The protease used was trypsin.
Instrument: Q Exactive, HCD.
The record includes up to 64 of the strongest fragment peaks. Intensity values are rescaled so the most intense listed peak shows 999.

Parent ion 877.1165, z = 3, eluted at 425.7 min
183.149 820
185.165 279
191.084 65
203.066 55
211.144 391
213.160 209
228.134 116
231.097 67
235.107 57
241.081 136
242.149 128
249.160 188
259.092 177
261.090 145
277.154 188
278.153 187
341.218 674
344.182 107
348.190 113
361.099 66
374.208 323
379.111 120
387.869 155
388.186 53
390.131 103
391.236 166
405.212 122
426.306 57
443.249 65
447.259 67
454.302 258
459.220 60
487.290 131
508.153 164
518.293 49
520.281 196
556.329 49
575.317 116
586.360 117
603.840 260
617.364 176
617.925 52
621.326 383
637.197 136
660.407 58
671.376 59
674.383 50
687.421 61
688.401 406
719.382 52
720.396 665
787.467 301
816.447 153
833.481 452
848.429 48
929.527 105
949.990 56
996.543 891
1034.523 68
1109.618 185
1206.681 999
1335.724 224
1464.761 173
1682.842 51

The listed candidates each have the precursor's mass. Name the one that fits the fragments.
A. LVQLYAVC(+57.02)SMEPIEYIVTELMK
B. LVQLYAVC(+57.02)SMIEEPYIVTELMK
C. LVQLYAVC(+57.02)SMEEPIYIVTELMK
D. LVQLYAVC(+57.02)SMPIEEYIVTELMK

(C)
Matching b and y ions: 17 for A, 16 for B, 20 for C and 16 for D.

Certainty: 0.99
What each peak is:
183.149  PI-CO internal
185.165  a2
211.144  PI internal
213.160  b2
228.134  VQ internal
231.097  TE internal
235.107  YA internal
241.081  EE-H2O internal
242.149  QL internal
249.160  LY-CO internal
259.092  EE internal
261.090  ME internal
277.154  LY internal
278.153  y2
341.218  b3
344.182  TEL internal
348.190  LYA internal
361.099  C(+57.02)SM-H2O internal
374.208  y3-NH3
379.111  C(+57.02)SM internal
390.131  MEE internal
391.236  y3
405.212  QLY internal
426.306  a4
443.249  IVTE internal
447.259  LYAV internal
454.302  b4
487.290  PIYI internal
508.153  C(+57.02)SME internal
520.281  y4
586.360  PIYIV internal
603.840  y10 2+
617.364  b5
621.326  y5
660.407  a6
671.376  b6-NH3
688.401  b6
720.396  y6
787.467  b7
816.447  y7-NH3
833.481  y7
996.543  y8
1034.523  b9
1109.618  y9
1206.681  y10
1335.724  y11
1464.761  y12
1682.842  y14